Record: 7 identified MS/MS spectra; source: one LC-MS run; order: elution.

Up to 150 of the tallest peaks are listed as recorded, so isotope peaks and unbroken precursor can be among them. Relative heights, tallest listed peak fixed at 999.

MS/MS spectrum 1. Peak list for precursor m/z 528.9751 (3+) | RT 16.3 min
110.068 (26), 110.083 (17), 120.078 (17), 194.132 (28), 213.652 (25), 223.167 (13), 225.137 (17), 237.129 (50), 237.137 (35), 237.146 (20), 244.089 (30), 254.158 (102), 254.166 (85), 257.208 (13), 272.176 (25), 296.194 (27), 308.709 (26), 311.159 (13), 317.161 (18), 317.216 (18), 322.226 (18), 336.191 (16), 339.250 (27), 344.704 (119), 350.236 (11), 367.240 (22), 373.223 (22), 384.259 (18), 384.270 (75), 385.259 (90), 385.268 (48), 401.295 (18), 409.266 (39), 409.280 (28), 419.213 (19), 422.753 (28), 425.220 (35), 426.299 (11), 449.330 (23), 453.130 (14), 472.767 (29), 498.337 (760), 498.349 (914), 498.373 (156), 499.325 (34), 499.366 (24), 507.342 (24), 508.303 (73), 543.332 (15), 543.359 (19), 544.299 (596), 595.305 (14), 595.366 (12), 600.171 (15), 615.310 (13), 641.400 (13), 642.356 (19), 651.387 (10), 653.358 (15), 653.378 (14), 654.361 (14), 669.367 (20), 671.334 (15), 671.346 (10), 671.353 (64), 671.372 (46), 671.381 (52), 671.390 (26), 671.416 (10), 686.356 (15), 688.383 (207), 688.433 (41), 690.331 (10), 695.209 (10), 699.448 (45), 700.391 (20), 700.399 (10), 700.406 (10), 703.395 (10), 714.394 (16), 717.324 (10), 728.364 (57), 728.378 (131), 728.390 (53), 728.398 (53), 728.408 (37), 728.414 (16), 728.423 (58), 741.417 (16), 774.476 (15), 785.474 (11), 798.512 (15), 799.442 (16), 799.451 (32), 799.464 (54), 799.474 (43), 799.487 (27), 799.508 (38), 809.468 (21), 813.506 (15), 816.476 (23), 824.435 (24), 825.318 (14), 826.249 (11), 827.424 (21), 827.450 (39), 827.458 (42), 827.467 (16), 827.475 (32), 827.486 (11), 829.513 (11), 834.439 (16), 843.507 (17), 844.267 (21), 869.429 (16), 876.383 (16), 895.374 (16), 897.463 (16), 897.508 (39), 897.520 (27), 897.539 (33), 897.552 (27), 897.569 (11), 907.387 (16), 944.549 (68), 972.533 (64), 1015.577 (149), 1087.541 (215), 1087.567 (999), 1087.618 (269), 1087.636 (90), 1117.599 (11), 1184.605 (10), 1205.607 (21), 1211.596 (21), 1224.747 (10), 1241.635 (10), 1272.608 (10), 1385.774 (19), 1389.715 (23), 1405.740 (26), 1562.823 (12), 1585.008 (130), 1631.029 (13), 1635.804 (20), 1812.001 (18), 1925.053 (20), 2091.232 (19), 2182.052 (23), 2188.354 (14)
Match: LRRFDGVQDPRIL
Certainty: very strong, 99%
Other candidates: none in contention
Modifications: none; Protein match: Membrane-associated progesterone receptor component 1 (PGRMC1, O00264); Protein positions: 78-90; Taxon: Homo sapiens; Neutral mass: 1583.903 Da
What each peak is: 120.078 = Imm-F, 213.652 = b3++, 254.166 = internal PR, 336.191 = b5-NH3++, 344.704 = b5++, 373.223 = b6++, 384.259 = y3-NH3, 401.295 = y3, 409.266 = b3-NH3, 419.213 = internal RFD, 422.753 = b7++, 426.299 = b3, 498.337 = y4, 544.299 = b9++, 595.366 = y5-H2O, 671.353 = b5-NH3, 688.383 = b5, 728.378 = b6-NH3, 741.417 = y6, 827.450 = b7-NH3, 897.520 = y8, 944.549 = a8, 972.533 = b8, 1087.567 = b9, 1184.605 = b10

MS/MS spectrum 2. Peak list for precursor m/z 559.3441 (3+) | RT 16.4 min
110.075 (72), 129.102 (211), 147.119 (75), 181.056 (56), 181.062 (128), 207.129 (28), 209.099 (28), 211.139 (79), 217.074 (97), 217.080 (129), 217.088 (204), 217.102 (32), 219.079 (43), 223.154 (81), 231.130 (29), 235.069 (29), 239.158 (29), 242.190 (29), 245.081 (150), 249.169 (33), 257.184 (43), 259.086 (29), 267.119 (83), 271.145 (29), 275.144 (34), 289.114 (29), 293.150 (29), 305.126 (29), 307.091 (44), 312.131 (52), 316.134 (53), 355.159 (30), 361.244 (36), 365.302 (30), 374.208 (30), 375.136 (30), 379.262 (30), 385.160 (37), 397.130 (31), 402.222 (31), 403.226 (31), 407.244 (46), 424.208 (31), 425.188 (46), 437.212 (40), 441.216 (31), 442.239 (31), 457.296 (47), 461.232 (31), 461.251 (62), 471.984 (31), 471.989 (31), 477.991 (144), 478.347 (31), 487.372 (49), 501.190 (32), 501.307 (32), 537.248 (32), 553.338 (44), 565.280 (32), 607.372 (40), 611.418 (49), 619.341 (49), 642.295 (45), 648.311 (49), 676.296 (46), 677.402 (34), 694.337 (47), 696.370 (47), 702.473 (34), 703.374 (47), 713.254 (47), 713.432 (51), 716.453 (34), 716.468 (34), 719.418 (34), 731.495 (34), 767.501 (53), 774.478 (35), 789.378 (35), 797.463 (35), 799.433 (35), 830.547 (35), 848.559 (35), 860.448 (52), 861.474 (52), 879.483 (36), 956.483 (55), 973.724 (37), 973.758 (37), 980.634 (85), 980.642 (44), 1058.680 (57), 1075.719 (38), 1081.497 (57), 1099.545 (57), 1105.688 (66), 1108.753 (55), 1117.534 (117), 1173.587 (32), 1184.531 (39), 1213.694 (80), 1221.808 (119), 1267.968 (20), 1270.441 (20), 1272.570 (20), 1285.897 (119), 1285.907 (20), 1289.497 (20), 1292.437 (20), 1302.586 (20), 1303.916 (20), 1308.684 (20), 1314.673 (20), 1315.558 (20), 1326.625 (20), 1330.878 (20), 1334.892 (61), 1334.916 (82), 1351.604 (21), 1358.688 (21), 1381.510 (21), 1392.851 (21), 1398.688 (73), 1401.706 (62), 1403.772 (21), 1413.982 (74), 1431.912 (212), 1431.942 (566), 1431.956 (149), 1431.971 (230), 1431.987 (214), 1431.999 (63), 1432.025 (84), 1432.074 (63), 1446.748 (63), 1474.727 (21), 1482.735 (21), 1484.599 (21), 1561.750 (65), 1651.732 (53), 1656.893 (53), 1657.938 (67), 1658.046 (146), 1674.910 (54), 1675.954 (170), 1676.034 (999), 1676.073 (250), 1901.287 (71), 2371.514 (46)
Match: DEPILKHLKDIKVK
Certainty: strong, 90%
Other candidates: none in contention
Modifications: none; Protein match: Nucleosome assembly protein 1-like 1 (NAP1L1, P55209); Protein positions: 189-202; Taxon: Homo sapiens; Neutral mass: 1675.010 Da
What each peak is: 129.102 = y1-H2O, 147.119 = y1, 217.080 = a2, 245.081 = b2, 437.212 = b4-H2O, 477.991 = y12+++, 487.372 = y4, 553.338 = parent-H2O+++, 611.418 = y10++, 696.370 = b6, 713.432 = y6-NH3, 716.468 = y12++, 980.634 = y8, 1108.753 = y9, 1221.808 = y10, 1334.892 = y11, 1413.982 = y12-H2O, 1431.942 = y12, 1676.034 = parent

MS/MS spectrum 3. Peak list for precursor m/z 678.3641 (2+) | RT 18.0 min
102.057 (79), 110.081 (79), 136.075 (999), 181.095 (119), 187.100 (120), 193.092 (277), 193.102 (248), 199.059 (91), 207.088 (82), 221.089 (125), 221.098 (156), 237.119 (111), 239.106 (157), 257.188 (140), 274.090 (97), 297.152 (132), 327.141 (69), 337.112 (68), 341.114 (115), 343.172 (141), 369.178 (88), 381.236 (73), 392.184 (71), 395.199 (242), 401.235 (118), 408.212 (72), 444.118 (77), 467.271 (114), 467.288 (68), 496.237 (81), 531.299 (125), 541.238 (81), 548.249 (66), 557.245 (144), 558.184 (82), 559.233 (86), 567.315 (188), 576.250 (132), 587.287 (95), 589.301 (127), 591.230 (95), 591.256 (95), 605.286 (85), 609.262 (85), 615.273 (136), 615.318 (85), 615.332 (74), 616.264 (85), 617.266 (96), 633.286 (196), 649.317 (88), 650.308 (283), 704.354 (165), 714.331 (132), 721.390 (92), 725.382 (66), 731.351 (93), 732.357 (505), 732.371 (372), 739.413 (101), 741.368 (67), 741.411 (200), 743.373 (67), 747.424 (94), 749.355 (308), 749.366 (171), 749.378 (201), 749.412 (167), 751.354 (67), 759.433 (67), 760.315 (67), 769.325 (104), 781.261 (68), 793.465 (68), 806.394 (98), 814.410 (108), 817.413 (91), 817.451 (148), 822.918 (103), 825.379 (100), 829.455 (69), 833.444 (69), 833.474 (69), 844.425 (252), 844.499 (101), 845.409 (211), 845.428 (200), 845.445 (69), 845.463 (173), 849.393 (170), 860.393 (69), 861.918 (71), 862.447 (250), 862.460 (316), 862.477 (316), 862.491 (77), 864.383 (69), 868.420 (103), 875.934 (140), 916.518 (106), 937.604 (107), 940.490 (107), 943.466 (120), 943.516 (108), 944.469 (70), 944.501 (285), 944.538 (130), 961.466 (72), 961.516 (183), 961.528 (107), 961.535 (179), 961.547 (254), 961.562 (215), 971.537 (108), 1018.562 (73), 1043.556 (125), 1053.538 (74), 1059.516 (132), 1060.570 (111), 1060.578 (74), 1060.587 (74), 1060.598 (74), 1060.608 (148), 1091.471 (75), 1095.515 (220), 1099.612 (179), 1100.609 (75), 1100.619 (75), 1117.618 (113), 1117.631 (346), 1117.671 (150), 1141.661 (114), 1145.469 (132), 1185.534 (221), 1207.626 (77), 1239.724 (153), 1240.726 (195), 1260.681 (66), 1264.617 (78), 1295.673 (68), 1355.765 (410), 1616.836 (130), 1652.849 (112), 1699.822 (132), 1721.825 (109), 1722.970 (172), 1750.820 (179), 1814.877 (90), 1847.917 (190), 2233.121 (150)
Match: QNVNHGVLVVGYG
Certainty: very strong, 99%
Other candidates: none in contention
Modifications: none; Protein match: Cathepsin S (CTSS, P25774); Protein positions: 274-286; Taxon: Homo sapiens; Neutral mass: 1354.714 Da
What each peak is: 136.075 = Imm-Y, 221.098 = y2-H2O, 239.106 = y2, 395.199 = y4, 576.250 = b5-NH3, 633.286 = b6-NH3, 650.308 = b6, 721.390 = a7, 731.351 = b7-H2O, 732.357 = b7-NH3, 749.366 = b7, 844.425 = b8-H2O, 845.409 = b8-NH3, 845.428 = b8-H2O isotope, 862.447 = b8, 943.516 = b9-H2O, 944.501 = b9-NH3, 961.516 = b9, 1043.556 = b10-NH3, 1060.608 = b10, 1099.612 = b11-H2O, 1100.609 = b11-H2O isotope, 1100.619 = b11-H2O isotope, 1117.618 = b11

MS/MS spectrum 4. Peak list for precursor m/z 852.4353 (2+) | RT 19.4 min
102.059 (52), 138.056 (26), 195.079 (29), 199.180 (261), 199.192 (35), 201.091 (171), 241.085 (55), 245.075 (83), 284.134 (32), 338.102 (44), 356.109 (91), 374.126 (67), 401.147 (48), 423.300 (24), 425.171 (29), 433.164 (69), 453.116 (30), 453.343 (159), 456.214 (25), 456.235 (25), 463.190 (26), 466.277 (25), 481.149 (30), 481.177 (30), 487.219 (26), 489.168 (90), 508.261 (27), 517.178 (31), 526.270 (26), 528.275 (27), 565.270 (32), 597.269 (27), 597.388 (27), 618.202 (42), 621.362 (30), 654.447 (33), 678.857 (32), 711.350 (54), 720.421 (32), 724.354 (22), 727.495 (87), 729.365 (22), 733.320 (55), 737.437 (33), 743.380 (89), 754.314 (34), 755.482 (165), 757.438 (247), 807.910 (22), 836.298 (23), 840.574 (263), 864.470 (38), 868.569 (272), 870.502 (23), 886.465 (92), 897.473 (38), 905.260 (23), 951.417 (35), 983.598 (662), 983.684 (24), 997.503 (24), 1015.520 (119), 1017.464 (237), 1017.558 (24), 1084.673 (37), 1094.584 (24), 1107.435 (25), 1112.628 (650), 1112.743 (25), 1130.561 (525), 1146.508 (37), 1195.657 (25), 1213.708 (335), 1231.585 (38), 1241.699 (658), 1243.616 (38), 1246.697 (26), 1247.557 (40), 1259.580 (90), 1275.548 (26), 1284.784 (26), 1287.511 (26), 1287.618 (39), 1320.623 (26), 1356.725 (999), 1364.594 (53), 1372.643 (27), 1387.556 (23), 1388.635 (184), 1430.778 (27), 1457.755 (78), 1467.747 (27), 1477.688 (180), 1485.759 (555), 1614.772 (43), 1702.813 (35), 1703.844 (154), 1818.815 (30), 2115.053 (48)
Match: LILTRGTLDEEDEEA
Certainty: very strong, 99%
Other candidates: none in contention
Modifications: none; Protein match: GPN-loop GTPase 1 (GPN1, Q9HCN4); Protein positions: 322-336; Taxon: Homo sapiens; Neutral mass: 1702.856 Da
What each peak is: 102.059 = Imm-E, 199.180 = a2, 201.091 = y2-H2O, 245.075 = internal DE, 356.109 = internal DEE-H2O, 374.126 = internal DEE, 423.300 = b4-H2O, 463.190 = y4, 597.388 = b5, 621.362 = b11++, 654.447 = b6, 678.857 = b12++, 727.495 = a7, 743.380 = b13++, 755.482 = b7, 807.910 = b14++, 836.298 = y7, 840.574 = a8, 868.569 = b8, 983.598 = b9, 1094.584 = b10-H2O, 1107.435 = y10, 1112.628 = b10, 1241.699 = b11, 1356.725 = b12, 1364.594 = y12, 1457.755 = a13, 1467.747 = b13-H2O, 1477.688 = y13, 1485.759 = b13, 1614.772 = b14, 1703.844 = parent

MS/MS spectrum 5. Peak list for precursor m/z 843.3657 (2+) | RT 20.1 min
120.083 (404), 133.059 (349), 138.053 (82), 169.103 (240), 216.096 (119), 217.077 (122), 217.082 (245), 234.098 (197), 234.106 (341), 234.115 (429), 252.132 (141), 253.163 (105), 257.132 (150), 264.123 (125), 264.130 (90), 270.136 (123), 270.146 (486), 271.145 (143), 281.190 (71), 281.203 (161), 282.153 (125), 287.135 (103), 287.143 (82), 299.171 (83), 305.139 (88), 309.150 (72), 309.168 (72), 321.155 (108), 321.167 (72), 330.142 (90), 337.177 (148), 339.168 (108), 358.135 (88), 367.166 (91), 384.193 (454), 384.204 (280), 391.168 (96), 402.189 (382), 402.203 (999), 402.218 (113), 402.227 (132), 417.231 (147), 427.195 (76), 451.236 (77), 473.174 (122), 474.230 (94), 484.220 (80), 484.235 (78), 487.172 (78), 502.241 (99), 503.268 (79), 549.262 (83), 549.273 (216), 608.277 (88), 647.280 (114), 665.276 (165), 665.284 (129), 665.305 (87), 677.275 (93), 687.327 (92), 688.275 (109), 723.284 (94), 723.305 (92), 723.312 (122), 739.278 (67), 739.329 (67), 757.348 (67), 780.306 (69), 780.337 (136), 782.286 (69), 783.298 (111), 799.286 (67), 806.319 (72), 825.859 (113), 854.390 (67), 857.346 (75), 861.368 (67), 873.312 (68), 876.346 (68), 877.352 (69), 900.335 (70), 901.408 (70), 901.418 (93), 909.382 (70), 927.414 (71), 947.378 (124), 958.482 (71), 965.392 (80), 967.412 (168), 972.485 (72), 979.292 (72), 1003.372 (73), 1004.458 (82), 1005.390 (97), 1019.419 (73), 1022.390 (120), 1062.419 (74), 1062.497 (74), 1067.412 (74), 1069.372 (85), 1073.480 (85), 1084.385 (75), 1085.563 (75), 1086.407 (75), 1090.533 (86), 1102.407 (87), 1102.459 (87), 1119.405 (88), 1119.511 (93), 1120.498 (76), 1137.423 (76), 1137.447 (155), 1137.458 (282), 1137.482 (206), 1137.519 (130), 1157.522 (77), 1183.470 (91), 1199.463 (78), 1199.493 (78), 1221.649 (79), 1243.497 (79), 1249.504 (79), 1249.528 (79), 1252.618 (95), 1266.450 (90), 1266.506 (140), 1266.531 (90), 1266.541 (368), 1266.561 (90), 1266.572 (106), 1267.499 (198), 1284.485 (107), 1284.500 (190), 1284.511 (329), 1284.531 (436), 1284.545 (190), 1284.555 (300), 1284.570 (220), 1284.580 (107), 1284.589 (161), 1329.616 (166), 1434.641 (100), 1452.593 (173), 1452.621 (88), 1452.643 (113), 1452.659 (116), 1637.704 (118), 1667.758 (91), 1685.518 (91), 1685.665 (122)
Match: GPPSYYDNQDFPATN
Certainty: very strong, 99%
Other candidates: none in contention
Modifications: none; Protein match: Protein lifeguard 1 (GRINA, Q7Z429); Protein positions: 137-151; Taxon: Homo sapiens; Neutral mass: 1684.717 Da
What each peak is: 120.083 = Imm-F, 133.059 = y1, 216.096 = y2-H2O, 217.082 = y2-NH3, 234.106 = y2, 234.115 = b3-H2O, 252.132 = b3, 270.146 = internal PAT, 271.145 = internal PAT isotope, 287.135 = y3-H2O, 305.139 = y3, 321.155 = b4-H2O, 339.168 = b4, 358.135 = internal DNQ, 384.193 = y4-H2O, 402.203 = y4, 474.230 = a5, 484.220 = b5-H2O, 502.241 = b5, 549.262 = y5, 647.280 = b6-H2O, 665.284 = b6, 723.284 = internal PPSYYD, 780.337 = b7, 876.346 = b8-H2O, 877.352 = b8-NH3, 1003.372 = y9-H2O, 1005.390 = b9-NH3, 1022.390 = b9, 1119.405 = b10-H2O, 1137.447 = b10, 1266.506 = b11-H2O, 1267.499 = b11-NH3, 1284.511 = b11, 1452.593 = b13

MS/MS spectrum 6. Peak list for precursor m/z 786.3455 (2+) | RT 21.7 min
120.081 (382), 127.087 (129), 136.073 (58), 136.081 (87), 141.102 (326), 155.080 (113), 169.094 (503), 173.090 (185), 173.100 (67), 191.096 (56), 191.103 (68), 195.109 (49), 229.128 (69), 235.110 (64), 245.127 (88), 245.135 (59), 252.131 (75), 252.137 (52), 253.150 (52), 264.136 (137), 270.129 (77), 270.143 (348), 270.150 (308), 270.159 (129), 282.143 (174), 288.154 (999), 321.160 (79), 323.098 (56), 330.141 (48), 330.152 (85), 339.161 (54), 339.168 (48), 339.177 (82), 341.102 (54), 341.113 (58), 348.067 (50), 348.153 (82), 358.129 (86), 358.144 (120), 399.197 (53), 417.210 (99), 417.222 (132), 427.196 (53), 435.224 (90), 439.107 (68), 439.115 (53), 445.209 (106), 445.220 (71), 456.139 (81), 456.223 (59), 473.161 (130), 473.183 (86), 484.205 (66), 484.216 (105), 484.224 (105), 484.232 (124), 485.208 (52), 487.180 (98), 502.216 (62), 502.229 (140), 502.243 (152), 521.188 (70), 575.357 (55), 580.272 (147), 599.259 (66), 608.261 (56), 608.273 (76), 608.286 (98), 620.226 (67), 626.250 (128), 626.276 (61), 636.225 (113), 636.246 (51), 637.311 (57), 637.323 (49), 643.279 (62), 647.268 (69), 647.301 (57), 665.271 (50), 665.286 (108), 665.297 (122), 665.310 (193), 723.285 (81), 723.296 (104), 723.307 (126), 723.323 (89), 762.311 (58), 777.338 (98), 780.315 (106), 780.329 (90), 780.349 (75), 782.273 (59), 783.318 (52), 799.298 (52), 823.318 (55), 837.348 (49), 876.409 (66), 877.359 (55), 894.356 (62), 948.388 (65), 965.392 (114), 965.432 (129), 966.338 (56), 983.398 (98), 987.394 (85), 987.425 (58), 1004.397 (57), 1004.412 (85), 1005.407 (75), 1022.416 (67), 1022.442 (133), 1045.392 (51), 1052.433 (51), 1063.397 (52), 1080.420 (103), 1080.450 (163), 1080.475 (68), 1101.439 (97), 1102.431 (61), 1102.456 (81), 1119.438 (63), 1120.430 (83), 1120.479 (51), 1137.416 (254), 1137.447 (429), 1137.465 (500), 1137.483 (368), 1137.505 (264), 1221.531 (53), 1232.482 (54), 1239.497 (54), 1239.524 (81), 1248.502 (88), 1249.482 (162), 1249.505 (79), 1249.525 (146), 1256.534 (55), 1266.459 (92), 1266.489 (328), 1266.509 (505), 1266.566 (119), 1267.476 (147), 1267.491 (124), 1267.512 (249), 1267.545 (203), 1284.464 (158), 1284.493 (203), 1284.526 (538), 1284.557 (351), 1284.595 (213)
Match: GPPSYYDNQDFPAT
Certainty: very strong, 99%
Other candidates: none in contention
Modifications: none; Protein match: Protein lifeguard 1 (GRINA, Q7Z429); Protein positions: 137-150; Taxon: Homo sapiens; Neutral mass: 1570.676 Da
What each peak is: 120.081 = Imm-F, 127.087 = a2, 136.073 = Imm-Y, 155.080 = b2, 173.090 = y2-H2O, 191.103 = y2, 252.131 = b3, 264.136 = internal PPS-H2O, 270.143 = y3-H2O, 282.143 = internal PPS, 288.154 = y3, 321.160 = b4-H2O, 330.141 = internal PSY-H2O, 339.168 = b4, 348.153 = internal PSY, 358.129 = internal DNQ, 417.210 = y4-H2O, 435.224 = y4, 445.209 = internal PPSY, 473.161 = internal DNQD, 484.216 = b5-H2O, 502.229 = b5, 608.273 = internal PPSYY, 626.250 = internal PSYYD, 647.268 = b6-H2O, 665.297 = b6, 723.296 = internal PPSYYD, 762.311 = b7-H2O, 777.338 = parent-H2O++, 780.315 = b7, 877.359 = b8-NH3, 894.356 = b8, 1004.412 = b9-H2O, 1005.407 = b9-H2O isotope, 1022.416 = b9, 1052.433 = y9-H2O, 1119.438 = b10-H2O, 1120.430 = b10-NH3, 1137.447 = b10, 1256.534 = a11, 1266.509 = b11-H2O, 1267.476 = b11-NH3, 1267.491 = b11-H2O isotope, 1284.526 = b11

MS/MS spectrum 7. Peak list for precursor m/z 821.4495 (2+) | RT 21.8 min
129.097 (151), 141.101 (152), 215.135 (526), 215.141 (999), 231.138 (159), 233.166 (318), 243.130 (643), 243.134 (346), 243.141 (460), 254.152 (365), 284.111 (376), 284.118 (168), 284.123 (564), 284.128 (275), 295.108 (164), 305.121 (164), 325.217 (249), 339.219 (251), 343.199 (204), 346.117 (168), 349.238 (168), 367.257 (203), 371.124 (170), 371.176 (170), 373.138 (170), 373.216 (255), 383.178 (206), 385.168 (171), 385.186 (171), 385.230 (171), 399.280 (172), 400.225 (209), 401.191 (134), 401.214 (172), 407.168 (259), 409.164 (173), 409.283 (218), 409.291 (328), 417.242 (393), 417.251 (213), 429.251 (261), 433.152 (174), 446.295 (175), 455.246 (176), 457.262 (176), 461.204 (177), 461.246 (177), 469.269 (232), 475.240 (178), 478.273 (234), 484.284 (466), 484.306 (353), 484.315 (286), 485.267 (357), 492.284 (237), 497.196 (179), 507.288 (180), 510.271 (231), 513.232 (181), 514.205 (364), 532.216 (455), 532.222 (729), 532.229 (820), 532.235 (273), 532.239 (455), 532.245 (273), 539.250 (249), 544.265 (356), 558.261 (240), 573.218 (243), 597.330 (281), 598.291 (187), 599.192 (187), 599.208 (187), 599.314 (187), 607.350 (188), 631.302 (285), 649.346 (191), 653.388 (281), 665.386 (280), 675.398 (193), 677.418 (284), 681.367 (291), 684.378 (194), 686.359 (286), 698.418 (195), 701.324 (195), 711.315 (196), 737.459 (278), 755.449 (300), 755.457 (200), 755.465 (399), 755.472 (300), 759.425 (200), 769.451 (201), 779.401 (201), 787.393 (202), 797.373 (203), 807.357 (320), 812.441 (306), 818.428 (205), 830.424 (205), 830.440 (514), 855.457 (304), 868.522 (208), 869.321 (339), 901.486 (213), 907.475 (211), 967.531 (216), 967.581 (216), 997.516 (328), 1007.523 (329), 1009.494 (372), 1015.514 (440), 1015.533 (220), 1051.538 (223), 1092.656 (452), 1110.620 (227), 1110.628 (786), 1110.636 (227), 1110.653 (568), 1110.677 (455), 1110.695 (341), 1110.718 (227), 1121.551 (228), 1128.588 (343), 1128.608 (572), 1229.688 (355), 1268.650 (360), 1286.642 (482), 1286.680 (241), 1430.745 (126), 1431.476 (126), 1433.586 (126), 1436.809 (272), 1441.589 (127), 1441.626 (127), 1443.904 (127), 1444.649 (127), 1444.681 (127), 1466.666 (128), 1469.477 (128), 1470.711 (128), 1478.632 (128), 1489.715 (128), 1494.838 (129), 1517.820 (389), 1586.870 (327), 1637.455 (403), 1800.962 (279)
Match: ELIGTLNAAKVPADTE
Certainty: very strong, 99%
Other candidates: none in contention
Modifications: none; Protein match: Triosephosphate isomerase (TPI1, P60174); Protein positions: 24-39; Taxon: Homo sapiens; Neutral mass: 1640.884 Da
What each peak is: 215.141 = a2, 243.134 = b2, 284.123 = internal PAD, 346.117 = y3-H2O, 385.168 = internal PADT, 400.225 = internal TLNA, 514.205 = y5-H2O, 532.222 = y5, 631.302 = y6, 812.441 = b8, 830.424 = y8, 901.486 = y9, 997.516 = y10-H2O, 1015.514 = y10, 1092.656 = b11-H2O, 1110.620 = y11-H2O, 1110.653 = b11, 1128.588 = y11, 1268.650 = y13-H2O, 1286.642 = y13, 1494.838 = b15

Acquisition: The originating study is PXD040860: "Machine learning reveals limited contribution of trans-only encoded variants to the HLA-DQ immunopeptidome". The sample under study is from Homo sapiens. Recorded for this sample: run type: fraction series; strain: IHW09063; material: HLA-homozygous B lymphoblastoid cells; medium: RPMI with 15% fetal bovine serum and sodium pyruvate; extract: HLA-DQ-bound peptides (SPVL3 antibody affinity eluate); fraction: RP-HPLC fraction 20. No protease digestion was performed before the peptides were measured. Note that the instrument was TripleTOF 5600.